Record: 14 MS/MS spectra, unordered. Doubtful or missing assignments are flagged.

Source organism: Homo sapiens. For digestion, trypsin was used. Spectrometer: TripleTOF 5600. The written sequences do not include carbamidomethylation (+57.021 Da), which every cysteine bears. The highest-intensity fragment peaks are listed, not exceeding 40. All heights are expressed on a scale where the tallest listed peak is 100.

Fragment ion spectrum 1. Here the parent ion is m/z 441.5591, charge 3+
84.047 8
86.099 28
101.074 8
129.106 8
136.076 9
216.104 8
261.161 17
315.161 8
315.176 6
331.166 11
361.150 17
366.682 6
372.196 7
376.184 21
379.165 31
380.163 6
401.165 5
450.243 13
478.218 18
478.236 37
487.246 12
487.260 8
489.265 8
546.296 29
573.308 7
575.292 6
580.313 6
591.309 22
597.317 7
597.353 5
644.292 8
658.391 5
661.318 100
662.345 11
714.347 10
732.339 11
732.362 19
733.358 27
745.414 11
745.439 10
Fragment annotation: [(86.099, "imm(L/I)"), (331.166, "b6^2"), (366.682, "b7^2"), (591.309, "y4"), (597.317, "y10-18^2"), (644.292, "b6-17"), (661.318, "b6"), (662.345, "y5"), (714.347, "b7-18"), (732.362, "b7")]
Possible sequences:
  [Gln->pyro-Glu]-QAHVELAERMR (confidence 0.15)
  ASAWRGKSESSR with an M+1 precursor (confidence 0.10)

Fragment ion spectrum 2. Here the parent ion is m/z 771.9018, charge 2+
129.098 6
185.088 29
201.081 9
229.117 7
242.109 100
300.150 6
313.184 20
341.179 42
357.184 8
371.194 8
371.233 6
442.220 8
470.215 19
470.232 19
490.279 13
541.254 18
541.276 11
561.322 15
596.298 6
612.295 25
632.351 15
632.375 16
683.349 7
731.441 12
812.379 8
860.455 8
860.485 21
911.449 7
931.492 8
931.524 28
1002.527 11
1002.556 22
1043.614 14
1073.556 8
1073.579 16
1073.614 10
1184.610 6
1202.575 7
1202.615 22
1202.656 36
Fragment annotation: [(229.117, "int VE"), (242.109, "b3"), (313.184, "a4"), (341.179, "b4"), (371.194, "int VEAA"), (371.233, "y3-18"), (470.232, "b5"), (490.279, "y4"), (541.254, "b6"), (561.322, "y5"), (612.295, "b7"), (632.351, "y6"), (683.349, "b8"), (731.441, "y7"), (812.379, "b9"), (860.485, "y8"), (911.449, "b10"), (931.524, "y9"), (1002.556, "y10"), (1073.579, "y11"), (1184.610, "y12-18"), (1202.615, "y12")]
Possible sequences:
  [Acetyl]-AAGVEAAAEVAATEIK (confidence 0.99)
Error: -3.0 ppm
Intensity explained: 66%
Bonds covered: 10 of 15
Protein's organism: Homo sapiens

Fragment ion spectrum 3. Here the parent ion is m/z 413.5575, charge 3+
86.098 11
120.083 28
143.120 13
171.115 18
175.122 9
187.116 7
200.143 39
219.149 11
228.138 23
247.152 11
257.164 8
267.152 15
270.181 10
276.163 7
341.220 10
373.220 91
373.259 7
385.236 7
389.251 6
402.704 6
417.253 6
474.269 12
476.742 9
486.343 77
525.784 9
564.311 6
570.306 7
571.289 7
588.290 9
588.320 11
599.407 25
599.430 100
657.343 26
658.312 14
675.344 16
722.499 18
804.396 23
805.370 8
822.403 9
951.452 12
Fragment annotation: [(120.083, "imm(F)"), (143.120, "a2"), (171.115, "b2"), (175.122, "y1"), (187.116, "y3^2"), (270.181, "b3"), (276.163, "y2"), (373.220, "y3"), (402.704, "y7-18^2"), (417.253, "b4"), (474.269, "y4"), (564.311, "b5"), (570.306, "y10^2"), (571.289, "y5-17"), (588.320, "y5"), (657.343, "y6-18"), (658.312, "y6-17"), (675.344, "y6"), (804.396, "y7-18"), (805.370, "y7-17"), (822.403, "y7"), (951.452, "y8-18")]
Possible sequences:
  VAVFFSNTPTR (confidence 0.99)
Error: +4.2 ppm
Intensity explained: 47%
Bonds covered: 10 of 10
Protein's organism: Homo sapiens

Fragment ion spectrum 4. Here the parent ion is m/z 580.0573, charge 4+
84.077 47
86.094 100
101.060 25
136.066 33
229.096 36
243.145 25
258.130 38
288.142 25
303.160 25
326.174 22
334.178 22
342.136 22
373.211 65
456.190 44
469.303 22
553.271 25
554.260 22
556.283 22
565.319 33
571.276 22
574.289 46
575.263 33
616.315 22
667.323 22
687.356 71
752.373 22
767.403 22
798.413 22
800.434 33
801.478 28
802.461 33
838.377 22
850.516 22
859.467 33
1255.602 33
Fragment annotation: [(86.094, "imm(L/I)"), (334.178, "int FSV"), (373.211, "y3"), (556.283, "y5-18"), (574.289, "y5"), (687.356, "y6"), (1255.602, "y10")]
Possible sequences:
  LGLALNFSVFYYEILNSPEK (confidence 0.60)

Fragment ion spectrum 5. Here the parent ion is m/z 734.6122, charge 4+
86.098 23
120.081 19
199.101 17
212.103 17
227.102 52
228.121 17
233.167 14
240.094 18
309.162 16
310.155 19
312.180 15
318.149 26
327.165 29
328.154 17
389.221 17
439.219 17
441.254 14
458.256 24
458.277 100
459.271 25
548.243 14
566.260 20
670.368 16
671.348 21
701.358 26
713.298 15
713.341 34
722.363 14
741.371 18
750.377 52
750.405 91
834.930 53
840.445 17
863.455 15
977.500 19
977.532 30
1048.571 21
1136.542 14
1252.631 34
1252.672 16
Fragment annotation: [(86.098, "imm(L/I)"), (120.081, "imm(F)"), (212.103, "a2"), (312.180, "y2"), (318.149, "int PGY"), (327.165, "int QPT"), (328.154, "int PET"), (389.221, "int QFI"), (566.260, "b5"), (750.405, "y6"), (834.930, "y15^2"), (977.532, "y8"), (1048.571, "y9"), (1252.672, "y11")]
Possible sequences:
  [Gln->pyro-Glu]-QQPTQFINPETPGYVGFANLPNQVHR (confidence 0.90)
Error: -7.3 ppm
Intensity explained: 38%
Bonds covered: 7 of 25
Protein's organism: Homo sapiens

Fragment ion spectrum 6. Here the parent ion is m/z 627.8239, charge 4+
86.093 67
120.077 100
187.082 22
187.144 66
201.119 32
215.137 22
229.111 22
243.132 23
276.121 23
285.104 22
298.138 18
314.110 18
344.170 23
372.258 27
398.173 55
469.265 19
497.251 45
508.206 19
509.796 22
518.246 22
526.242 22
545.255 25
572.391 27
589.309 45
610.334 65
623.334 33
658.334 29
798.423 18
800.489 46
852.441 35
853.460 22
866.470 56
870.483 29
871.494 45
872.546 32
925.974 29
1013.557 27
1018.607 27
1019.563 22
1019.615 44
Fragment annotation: [(187.144, "a2"), (215.137, "b2"), (372.258, "y3"), (509.796, "y9^2"), (545.255, "b5"), (658.334, "b6"), (800.489, "y7"), (852.441, "y15^2"), (925.974, "y16^2")]
Possible sequences:
  TLESNLFDDNIDIFADLTVKPK (confidence 0.90)
Error: -5.2 ppm
Intensity explained: 22%
Bonds covered: 7 of 21

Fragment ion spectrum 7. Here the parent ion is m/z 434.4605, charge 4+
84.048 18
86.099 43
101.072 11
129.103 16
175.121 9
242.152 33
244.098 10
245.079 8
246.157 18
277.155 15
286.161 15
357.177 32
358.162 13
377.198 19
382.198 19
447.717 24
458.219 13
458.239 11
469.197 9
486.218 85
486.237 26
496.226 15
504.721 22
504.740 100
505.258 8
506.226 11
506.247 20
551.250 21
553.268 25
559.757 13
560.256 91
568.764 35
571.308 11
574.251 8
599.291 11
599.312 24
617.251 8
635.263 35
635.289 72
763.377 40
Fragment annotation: [(86.099, "imm(L/I)"), (101.072, "imm(Q)"), (175.121, "y1"), (242.152, "b2"), (245.079, "int DE"), (246.157, "y2"), (357.177, "b3"), (358.162, "int DEI"), (377.198, "y3"), (382.198, "y6^2"), (447.717, "y7^2"), (469.197, "b4-17"), (486.218, "b4"), (496.226, "y8-17^2"), (504.740, "y8^2"), (506.247, "y4"), (559.757, "y9-18^2"), (560.256, "y9-17^2"), (568.764, "y9^2"), (599.312, "b5"), (635.289, "y5"), (763.377, "y6")]
Possible sequences:
  LQDEIQNMKEEMAR (confidence 0.99)
Error: +3.0 ppm
Intensity explained: 72%
Bonds covered: 12 of 13
Protein's organism: Homo sapiens

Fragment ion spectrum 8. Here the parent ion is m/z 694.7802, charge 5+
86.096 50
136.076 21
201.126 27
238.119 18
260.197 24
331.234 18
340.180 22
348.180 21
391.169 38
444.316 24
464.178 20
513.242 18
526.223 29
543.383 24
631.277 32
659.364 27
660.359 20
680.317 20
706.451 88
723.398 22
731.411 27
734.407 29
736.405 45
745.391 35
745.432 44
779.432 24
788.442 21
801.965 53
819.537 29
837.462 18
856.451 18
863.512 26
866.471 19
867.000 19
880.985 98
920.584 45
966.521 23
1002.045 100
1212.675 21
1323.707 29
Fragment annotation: [(86.096, "imm(L/I)"), (136.076, "imm(Y)"), (201.126, "a2"), (260.197, "y2"), (331.234, "y3"), (444.316, "y4"), (543.383, "y5"), (659.364, "b12^2"), (706.451, "y6"), (734.407, "y13^2"), (736.405, "b14-18^2"), (801.965, "b15^2"), (819.537, "y7"), (880.985, "b17^2"), (920.584, "y8"), (1002.045, "b19^2"), (1212.675, "y10")]
Possible sequences:
  EVVPRPRPGVTEATITGLEPGTEYTIYVIALK (confidence 0.90)
Error: -6.4 ppm
Intensity explained: 56%
Bonds covered: 12 of 31
Protein's organism: Homo sapiens

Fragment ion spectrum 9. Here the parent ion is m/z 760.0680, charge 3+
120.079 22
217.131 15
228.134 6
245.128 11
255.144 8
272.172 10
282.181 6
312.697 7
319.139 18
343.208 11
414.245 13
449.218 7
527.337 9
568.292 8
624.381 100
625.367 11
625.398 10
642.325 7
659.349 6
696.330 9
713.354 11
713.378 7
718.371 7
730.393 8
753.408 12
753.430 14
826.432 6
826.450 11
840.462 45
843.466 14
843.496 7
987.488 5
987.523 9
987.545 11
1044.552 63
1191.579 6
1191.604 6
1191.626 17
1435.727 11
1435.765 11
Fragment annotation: [(120.079, "imm(F)"), (228.134, "int LN"), (245.128, "int PF"), (255.144, "y2-17"), (272.172, "y2"), (282.181, "int ALP"), (312.697, "y6^2"), (319.139, "b3"), (343.208, "y3"), (414.245, "y4"), (449.218, "int PFFG"), (527.337, "y5"), (624.381, "y6"), (642.325, "b6-17"), (659.349, "b6"), (713.354, "b7-17"), (718.371, "y13^2"), (730.393, "b7"), (753.430, "y7"), (826.450, "b8-17"), (840.462, "y8"), (843.466, "b8"), (987.523, "y9"), (1044.552, "y10"), (1191.626, "y11"), (1435.727, "y13")]
Possible sequences:
  NGFLNLALPFFGFSEPLAAPR (confidence 0.99)
Error: -5.5 ppm
Intensity explained: 78%
Bonds covered: 14 of 20
Protein's organism: Homo sapiens

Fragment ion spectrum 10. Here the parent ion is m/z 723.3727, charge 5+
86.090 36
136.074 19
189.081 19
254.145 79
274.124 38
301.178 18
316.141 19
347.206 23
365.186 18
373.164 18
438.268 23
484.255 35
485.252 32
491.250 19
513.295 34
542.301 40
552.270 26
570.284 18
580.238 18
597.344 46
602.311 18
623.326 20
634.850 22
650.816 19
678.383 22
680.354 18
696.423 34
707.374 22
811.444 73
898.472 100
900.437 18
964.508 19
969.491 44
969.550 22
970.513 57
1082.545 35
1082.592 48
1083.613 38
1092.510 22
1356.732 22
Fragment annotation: [(347.206, "y3"), (438.268, "int PGVIA"), (484.255, "y4"), (485.252, "y9^2"), (552.270, "b6-18"), (570.284, "b6"), (597.344, "y5"), (634.850, "y12^2"), (696.423, "y6"), (811.444, "y7"), (898.472, "y8"), (969.491, "b10"), (1082.592, "y10")]
Possible sequences:
  STQPGVIASQVLDLRDDEFSVSSVLASDVIHATR (confidence 0.90)
Error: -4.4 ppm
Intensity explained: 42%
Bonds covered: 11 of 33
Protein's organism: Homo sapiens

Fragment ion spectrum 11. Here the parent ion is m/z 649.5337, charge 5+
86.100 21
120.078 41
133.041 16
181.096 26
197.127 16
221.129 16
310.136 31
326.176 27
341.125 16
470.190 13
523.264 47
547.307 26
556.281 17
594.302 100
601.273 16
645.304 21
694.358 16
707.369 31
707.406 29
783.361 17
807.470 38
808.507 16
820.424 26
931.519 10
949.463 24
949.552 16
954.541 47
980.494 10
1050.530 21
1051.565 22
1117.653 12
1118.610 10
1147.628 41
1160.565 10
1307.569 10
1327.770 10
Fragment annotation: [(120.078, "imm(F)"), (523.264, "y4"), (594.302, "y5"), (807.470, "b7"), (954.541, "b8"), (1147.628, "y10"), (1327.770, "b11")]
Possible sequences:
  GKYVVLFFYPLDFTFVCPTEIIAFSNR (confidence 0.60)

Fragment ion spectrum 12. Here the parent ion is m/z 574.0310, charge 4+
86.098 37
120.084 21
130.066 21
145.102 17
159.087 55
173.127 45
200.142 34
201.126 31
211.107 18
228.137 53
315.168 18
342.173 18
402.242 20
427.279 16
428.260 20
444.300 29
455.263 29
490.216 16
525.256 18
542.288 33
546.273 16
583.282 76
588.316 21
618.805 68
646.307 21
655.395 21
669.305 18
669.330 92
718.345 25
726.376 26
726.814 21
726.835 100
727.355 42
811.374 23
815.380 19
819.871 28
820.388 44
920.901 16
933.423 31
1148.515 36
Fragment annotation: [(86.098, "imm(L/I)"), (173.127, "a2"), (201.126, "b2"), (315.168, "b3"), (427.279, "y3-17"), (444.300, "y3"), (455.263, "int NLNL"), (542.288, "b5"), (583.282, "y9^2"), (618.805, "y10^2"), (669.330, "y11^2"), (726.835, "y12^2"), (811.374, "y13-17^2"), (819.871, "y13^2"), (1148.515, "y9-17")]
Possible sequences:
  TVNLNLWDTAGQEEYDRLR (confidence 0.99)
Error: -8.1 ppm
Intensity explained: 51%
Bonds covered: 9 of 18
Protein's organism: Homo sapiens

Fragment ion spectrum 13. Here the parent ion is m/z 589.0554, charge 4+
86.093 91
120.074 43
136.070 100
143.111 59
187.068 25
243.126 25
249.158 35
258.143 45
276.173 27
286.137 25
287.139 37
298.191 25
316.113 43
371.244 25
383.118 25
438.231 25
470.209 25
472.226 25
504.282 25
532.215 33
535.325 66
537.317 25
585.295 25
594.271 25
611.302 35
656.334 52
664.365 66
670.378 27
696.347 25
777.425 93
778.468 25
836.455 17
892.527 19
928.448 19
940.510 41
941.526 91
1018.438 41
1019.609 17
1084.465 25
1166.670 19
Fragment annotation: [(258.143, "y2-17"), (316.113, "int GEE"), (438.231, "b5-18"), (535.325, "y4"), (585.295, "b6"), (656.334, "b7"), (664.365, "y5"), (940.510, "y7"), (1166.670, "y9")]
Possible sequences:
  AVVGEEALTSDDLLYLEFLQK (confidence 0.90)
Error: -7.5 ppm
Intensity explained: 25%
Bonds covered: 6 of 20
Protein's organism: Homo sapiens

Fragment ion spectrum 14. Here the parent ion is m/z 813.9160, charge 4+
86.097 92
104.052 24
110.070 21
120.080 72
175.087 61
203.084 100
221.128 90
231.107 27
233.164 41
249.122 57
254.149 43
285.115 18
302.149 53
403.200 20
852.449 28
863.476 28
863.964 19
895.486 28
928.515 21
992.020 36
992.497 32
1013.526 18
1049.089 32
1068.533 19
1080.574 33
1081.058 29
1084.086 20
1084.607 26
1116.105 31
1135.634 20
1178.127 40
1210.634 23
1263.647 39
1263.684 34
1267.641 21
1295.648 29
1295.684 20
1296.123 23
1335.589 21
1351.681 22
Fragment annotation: [(86.097, "imm(L/I)"), (104.052, "imm(M)"), (120.080, "imm(F)"), (175.087, "a2"), (203.084, "b2"), (302.149, "b3"), (403.200, "b4"), (863.476, "y14-64^2"), (895.486, "y14^2"), (1080.574, "y17^2"), (1084.086, "y18-64^2"), (1116.105, "y18^2"), (1295.648, "y22^2")]
Possible sequences:
  MAVTFIGNSTAIQELFKRISEQFTAM[Oxidation]FR (confidence 0.90)
Error: -3.8 ppm
Intensity explained: 42%
Bonds covered: 7 of 27
Protein's organism: Homo sapiens